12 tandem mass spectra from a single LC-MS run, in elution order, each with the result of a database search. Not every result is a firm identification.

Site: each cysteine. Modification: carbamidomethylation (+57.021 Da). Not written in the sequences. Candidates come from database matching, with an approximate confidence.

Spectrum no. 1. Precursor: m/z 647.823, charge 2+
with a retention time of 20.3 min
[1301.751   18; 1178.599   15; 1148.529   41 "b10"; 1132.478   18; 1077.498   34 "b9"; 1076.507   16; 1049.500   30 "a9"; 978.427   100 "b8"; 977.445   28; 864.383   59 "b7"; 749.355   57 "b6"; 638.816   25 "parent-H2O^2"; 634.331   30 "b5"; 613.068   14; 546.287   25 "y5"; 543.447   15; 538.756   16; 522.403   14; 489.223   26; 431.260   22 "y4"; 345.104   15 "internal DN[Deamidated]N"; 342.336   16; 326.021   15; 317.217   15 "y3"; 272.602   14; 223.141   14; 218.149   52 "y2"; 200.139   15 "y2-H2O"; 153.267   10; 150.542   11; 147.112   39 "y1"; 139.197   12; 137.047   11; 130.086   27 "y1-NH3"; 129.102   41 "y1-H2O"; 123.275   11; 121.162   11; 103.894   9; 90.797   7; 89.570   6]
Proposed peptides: {"RVSYQDN[Deamidated]NVAK": "98%"}
Monoisotopic mass: 1293.6313 Da | Matched intensity: 66% | Order not shown by the fragments: R1-Q5

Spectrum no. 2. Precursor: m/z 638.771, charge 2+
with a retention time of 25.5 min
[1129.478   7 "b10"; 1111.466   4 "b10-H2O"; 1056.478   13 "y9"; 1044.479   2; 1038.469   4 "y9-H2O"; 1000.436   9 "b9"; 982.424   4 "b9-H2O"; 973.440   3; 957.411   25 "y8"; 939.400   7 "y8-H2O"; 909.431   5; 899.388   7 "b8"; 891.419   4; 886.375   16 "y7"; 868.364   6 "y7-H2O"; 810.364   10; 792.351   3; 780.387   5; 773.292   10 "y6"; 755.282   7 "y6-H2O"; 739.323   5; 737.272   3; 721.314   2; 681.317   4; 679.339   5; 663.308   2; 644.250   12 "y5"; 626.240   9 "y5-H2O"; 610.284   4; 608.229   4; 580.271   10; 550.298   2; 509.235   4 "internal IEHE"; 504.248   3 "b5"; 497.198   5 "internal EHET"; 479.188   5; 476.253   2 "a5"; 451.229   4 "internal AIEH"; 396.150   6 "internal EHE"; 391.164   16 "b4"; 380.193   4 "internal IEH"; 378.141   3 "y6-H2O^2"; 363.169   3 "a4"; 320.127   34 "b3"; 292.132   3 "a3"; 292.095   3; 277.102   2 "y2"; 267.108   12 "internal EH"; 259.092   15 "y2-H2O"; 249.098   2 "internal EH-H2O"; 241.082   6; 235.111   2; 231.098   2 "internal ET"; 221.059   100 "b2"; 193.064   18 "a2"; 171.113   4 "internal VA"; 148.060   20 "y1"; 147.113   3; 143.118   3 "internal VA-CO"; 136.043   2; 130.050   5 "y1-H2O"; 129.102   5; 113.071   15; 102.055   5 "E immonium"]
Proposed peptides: {"GM[Dioxidation]VAIEHETEE": "90%"}
Monoisotopic mass: 1275.5289 Da | Matched intensity: 78% | Organism: Prevotella intermedia | Order not shown by the fragments: G1-M2, H7-E8

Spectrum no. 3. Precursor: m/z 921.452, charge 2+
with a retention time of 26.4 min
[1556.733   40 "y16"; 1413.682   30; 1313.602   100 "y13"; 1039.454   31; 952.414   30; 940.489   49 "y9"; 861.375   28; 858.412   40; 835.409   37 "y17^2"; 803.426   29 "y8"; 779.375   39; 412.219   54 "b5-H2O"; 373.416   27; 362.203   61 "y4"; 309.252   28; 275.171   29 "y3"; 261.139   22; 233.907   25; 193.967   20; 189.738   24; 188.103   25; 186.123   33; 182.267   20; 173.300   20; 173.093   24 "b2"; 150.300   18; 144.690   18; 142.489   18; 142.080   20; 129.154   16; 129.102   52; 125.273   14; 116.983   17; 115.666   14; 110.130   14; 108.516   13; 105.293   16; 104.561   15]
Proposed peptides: {"ATIGSVGNSDHALEQSGKA": "90%"}
Monoisotopic mass: 1840.8915 Da | Matched intensity: 38% | Organism: Prevotella intermedia | Order not shown by the fragments: A1-T2, G4-V6, G7-D10, A12-Q15, G17-A19

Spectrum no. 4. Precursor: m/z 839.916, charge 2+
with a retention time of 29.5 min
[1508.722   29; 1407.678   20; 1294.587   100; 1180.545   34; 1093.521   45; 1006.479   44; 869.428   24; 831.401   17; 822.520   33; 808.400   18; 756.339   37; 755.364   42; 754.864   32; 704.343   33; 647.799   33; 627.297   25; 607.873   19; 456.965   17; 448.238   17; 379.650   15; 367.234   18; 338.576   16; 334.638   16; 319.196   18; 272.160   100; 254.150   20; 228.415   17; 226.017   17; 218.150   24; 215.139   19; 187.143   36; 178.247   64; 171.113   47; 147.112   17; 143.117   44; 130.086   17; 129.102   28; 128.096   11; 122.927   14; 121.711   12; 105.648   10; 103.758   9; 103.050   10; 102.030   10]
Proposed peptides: unassigned

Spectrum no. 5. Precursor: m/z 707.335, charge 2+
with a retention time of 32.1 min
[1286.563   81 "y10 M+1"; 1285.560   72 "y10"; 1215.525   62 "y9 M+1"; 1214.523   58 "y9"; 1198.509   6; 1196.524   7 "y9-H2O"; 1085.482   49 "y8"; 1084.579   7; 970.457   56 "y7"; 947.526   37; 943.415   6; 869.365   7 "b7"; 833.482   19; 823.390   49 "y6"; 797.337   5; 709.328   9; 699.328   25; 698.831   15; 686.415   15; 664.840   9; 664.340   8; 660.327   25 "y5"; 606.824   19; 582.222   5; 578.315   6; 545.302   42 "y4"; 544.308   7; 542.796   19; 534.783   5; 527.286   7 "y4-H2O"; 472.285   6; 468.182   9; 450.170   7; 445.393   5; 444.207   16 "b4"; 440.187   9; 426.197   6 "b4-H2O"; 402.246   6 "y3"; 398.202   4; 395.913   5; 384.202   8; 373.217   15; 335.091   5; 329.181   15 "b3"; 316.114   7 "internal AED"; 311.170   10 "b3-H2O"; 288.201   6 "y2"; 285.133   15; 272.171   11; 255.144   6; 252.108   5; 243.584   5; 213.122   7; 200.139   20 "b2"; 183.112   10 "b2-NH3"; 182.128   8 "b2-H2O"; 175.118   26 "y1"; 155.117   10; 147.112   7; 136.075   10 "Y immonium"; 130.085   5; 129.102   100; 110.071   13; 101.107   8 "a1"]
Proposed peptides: {"KAEDFYDE[Methyl]NLR": "90%"}
Monoisotopic mass: 1412.6572 Da | Matched intensity: 58% | Order not shown by the fragments: none

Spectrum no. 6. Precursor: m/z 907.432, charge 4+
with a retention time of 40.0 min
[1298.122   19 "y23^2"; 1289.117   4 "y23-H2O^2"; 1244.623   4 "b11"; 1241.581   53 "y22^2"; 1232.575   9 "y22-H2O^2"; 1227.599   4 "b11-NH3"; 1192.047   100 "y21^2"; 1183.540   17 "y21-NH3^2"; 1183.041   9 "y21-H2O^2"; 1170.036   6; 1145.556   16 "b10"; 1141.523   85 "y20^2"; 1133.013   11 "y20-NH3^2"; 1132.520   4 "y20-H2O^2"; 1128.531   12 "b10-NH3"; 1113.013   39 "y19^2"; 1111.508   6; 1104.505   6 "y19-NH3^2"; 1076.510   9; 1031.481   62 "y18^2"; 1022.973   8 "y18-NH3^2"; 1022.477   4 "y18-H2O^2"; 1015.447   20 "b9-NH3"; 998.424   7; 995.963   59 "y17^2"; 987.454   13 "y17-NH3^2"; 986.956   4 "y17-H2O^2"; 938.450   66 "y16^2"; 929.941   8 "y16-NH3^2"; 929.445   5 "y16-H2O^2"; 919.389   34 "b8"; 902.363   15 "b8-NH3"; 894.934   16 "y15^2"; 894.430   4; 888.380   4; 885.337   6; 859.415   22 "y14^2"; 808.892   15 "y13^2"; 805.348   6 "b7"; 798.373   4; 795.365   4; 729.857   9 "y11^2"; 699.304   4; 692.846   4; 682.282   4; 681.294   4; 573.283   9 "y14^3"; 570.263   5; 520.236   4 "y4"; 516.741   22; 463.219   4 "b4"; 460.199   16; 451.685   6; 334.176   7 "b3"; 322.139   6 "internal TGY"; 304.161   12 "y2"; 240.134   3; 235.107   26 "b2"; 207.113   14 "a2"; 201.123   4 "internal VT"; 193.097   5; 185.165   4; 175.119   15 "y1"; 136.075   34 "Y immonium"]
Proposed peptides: {"YAVENNNNLLVTGYADSATGTPQRNQW[Oxidation]LSEER": "60%", "YAVENNNNLLVTGYADSATGTP[Oxidation]QRNQWLSEER": "10%"}
These differ only in where the modification sits.

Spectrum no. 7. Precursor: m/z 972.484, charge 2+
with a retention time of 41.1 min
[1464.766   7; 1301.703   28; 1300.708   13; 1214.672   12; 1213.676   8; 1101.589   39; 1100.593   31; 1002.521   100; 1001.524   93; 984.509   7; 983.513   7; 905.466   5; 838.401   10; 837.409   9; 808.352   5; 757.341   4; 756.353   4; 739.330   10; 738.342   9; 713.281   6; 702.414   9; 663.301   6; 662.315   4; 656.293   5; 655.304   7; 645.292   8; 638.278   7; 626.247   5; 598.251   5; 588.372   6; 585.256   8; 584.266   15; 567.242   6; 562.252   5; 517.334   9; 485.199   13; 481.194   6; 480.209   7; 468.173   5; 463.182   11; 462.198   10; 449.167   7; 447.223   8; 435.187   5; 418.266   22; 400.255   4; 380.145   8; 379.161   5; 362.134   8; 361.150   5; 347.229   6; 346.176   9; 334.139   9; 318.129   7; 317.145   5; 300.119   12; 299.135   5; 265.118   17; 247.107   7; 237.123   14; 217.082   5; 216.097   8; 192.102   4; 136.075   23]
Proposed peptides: no peptide assigned

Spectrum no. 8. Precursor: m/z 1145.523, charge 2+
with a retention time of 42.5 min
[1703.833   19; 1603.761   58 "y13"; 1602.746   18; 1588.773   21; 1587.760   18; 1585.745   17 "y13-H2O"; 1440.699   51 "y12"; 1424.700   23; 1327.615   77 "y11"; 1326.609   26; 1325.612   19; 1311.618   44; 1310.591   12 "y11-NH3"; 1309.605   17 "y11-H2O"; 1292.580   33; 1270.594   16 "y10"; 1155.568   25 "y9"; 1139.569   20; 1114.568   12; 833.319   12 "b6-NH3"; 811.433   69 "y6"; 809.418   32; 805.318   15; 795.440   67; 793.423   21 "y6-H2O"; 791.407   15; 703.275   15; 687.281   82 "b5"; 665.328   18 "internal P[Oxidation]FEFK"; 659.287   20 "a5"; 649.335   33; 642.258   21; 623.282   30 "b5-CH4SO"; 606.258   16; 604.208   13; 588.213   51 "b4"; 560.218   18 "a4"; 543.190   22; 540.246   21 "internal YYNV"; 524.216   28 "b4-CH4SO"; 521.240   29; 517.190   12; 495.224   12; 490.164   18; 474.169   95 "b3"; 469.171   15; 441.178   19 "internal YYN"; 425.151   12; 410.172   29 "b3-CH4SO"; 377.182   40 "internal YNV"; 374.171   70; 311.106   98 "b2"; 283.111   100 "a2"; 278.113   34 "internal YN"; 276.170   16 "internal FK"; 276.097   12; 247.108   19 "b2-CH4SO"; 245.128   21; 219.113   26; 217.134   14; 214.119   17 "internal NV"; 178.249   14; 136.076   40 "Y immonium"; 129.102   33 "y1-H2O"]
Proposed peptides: {"M[Oxidation]YYNVYIGDNTEP[Oxidation]FEFKK": "65%"}

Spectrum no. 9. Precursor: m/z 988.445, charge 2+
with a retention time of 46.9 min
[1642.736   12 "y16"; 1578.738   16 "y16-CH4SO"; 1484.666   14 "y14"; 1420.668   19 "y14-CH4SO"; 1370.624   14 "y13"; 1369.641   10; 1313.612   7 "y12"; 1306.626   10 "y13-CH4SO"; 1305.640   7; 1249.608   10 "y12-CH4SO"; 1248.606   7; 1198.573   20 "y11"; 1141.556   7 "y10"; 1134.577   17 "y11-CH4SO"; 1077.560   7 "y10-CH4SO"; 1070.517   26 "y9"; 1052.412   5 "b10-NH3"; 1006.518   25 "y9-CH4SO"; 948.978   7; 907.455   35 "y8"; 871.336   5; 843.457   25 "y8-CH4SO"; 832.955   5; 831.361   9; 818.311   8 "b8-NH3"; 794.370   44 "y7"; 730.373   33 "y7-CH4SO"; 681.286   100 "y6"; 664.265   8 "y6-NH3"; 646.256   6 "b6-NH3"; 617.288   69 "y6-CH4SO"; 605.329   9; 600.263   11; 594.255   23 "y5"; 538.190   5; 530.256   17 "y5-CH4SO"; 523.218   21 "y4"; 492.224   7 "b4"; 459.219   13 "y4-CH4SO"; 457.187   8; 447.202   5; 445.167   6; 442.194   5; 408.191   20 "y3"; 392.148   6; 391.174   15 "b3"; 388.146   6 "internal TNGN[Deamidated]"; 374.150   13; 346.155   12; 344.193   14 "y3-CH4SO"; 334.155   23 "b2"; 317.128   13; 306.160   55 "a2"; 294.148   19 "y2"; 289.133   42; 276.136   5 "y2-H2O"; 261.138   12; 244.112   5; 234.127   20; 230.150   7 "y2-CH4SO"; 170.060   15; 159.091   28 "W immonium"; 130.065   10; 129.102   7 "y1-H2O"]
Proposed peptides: {"WFGTNGN[Deamidated]GAYLISADNM[Oxidation]K": "95%"}
Monoisotopic mass: 1974.8782 Da | Matched intensity: 77% | Order not shown by the fragments: W1-F2, M17-K18

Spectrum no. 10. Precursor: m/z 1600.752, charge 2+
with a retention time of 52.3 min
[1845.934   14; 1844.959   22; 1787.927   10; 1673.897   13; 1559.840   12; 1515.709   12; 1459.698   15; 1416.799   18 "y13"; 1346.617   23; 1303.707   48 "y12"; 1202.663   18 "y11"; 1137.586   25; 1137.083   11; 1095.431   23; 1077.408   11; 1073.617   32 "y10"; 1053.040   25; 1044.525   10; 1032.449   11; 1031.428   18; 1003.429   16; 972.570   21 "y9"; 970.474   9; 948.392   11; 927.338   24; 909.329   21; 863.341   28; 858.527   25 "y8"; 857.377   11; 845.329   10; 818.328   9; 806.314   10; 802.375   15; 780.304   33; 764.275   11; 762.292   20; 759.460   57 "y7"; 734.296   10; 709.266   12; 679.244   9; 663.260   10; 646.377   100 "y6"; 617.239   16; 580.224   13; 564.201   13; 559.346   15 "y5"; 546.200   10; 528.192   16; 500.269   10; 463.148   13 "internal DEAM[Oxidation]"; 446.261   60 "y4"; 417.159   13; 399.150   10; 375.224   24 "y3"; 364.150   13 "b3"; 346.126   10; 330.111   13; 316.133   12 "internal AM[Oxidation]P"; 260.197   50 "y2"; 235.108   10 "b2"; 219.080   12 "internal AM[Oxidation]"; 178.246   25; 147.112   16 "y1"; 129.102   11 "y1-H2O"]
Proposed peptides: {"YAEIDEAM[Oxidation]PAPYGNN[Deamidated]ELTETNVISIADLK selected as M+2": "45%", "YAEIDEAM[Oxidation]PAPYGN[Deamidated]NELTETNVISIADLK selected as M+2": "40%"}
Organism: Prevotella intermedia

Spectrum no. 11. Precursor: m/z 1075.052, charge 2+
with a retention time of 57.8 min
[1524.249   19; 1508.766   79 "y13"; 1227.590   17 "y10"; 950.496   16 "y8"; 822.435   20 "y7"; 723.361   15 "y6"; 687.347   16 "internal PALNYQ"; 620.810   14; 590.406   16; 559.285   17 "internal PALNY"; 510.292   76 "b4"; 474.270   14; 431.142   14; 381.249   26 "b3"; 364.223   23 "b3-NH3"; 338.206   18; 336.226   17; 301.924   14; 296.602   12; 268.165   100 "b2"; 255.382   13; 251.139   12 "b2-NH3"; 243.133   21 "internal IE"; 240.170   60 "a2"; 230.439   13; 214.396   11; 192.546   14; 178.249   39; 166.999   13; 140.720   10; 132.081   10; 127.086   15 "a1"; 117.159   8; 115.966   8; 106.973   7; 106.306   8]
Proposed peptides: {"[Delta:H(2)C(2)]-QLIEMPALNYQVVNEYAK": "40%"}

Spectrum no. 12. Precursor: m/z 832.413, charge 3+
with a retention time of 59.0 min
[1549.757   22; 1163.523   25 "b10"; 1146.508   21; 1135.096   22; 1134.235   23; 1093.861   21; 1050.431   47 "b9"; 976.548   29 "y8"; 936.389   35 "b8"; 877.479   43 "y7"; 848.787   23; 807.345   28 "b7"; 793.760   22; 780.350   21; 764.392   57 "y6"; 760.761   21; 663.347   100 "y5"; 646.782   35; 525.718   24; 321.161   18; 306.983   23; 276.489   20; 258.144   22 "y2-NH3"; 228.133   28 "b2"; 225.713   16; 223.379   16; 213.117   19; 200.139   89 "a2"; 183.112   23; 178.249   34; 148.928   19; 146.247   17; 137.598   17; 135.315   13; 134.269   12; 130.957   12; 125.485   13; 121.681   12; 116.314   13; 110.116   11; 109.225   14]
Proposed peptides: {"NIPTEDLENLENLVLTPYQQK with an aluminium ion in place of three protons (+23.958 Da) (unlocalised)": "40%"}

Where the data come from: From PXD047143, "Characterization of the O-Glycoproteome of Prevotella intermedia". This one is from Prevotella intermedia ATCC 25611 = DSM 20706. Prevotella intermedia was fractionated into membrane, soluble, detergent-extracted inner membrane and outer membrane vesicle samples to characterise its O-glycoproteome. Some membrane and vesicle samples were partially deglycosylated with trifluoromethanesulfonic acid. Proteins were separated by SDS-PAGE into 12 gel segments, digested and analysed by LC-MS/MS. The peptides come from proteins digested with trypsin. MS used: Orbitrap Fusion Lumos.